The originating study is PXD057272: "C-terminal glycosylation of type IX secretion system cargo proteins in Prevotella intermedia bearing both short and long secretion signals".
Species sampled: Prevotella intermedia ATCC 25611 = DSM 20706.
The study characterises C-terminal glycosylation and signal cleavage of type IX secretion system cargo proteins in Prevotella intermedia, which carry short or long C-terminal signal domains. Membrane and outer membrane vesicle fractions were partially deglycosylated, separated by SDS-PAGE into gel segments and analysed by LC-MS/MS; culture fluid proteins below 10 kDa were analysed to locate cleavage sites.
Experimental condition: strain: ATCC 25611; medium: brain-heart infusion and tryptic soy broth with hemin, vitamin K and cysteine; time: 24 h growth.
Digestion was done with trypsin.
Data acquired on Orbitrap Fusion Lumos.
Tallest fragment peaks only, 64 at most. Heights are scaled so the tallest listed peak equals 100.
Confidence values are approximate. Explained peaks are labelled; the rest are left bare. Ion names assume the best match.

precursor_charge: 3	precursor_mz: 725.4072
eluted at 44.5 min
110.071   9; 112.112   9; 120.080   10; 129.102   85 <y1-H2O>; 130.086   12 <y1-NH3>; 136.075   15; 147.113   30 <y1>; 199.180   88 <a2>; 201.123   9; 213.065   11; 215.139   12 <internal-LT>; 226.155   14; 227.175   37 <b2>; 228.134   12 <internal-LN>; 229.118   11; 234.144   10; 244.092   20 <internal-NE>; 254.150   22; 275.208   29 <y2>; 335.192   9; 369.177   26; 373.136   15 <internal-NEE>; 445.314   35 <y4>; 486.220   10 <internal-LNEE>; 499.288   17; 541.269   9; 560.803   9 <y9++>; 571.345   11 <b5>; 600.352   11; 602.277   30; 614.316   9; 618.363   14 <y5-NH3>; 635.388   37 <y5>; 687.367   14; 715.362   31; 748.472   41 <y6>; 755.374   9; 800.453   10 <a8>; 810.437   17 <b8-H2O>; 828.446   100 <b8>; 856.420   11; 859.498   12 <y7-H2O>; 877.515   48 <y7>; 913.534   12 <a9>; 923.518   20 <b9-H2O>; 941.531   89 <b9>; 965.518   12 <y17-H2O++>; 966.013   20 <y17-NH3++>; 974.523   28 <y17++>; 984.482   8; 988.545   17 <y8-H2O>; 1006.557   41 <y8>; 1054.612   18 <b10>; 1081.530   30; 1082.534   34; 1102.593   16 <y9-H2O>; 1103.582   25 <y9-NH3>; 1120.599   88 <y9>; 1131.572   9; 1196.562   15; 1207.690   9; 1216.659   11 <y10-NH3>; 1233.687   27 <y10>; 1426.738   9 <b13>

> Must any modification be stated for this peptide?
Yes. Modification list: oxidation to kynurenine on W15.

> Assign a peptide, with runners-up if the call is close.
LLTDKGAEILNEEIW[Trp->Kynurenin]GLKK
Est. probability: 90%
Also possible: none

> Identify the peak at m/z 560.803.
The ion at m/z 560.803 is y9++, corresponding to the last 9 residues (NEEIWGLKK), charge 2+.

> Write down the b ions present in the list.
b2, b5, b8, b9, b10 and b13.

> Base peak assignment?
The ion observed at m/z 828.446 is b8. It represents the first 8 residues (LLTDKGAE), charge 1+.

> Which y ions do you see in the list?
y1, y2, y4, y5, y6, y7, y8, y9, y10 and y17.